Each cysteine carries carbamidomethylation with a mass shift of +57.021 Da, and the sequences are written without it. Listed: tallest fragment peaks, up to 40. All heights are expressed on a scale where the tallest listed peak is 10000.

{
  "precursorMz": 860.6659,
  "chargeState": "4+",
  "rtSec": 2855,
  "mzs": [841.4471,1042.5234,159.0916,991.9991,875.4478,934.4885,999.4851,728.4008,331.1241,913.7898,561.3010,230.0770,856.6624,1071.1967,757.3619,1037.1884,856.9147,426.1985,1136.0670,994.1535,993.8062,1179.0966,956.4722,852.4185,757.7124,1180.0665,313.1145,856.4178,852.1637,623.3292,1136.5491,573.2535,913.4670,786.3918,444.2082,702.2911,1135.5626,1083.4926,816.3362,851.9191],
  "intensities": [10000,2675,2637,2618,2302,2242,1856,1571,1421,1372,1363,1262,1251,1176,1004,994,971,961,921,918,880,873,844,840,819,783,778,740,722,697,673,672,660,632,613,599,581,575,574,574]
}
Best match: DNTLEENPGLSWTDWPEPSLLEKPESSRGR (prob. 90%)
Modifications: none; Chemical formula: C149H227N41O53; Matched intensity: 82%; Backbone bonds with an ion: 13 of 29; Precursor neutral mass: 3438.634 Da
Fragment matches: imm W 159.0916, b2 230.0770, b3-H2O 313.1145, b3 331.1241, b4-H2O 426.1985, b4 444.2082, y15³⁺ 561.3010, b5 573.2535, y16³⁺ 623.3292, b6 702.2911, y13²⁺ 728.4008, y20³⁺ 786.3918, b7 816.3362, y15²⁺ 841.4471, prec-NH3⁴⁺ 856.4178, prec-NH3⁴⁺ iso1 856.6624, prec-NH3⁴⁺ iso2 856.9147, y23³⁺ 875.4478, y24³⁺ 913.4670, y16²⁺ 934.4885, y25³⁺ 956.4722, y17²⁺ 991.9991, y26³⁺ 999.4851, y27³⁺ 1037.1884, y18²⁺ 1042.5234, b10 1083.4926, y19²⁺ 1135.5626, y19²⁺ iso1 1136.0670, y20²⁺ 1179.0966

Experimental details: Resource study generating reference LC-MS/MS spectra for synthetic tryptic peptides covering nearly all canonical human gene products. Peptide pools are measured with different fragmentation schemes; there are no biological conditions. Fragmentation = HCD. No biological sample was used; the peptides were synthesised.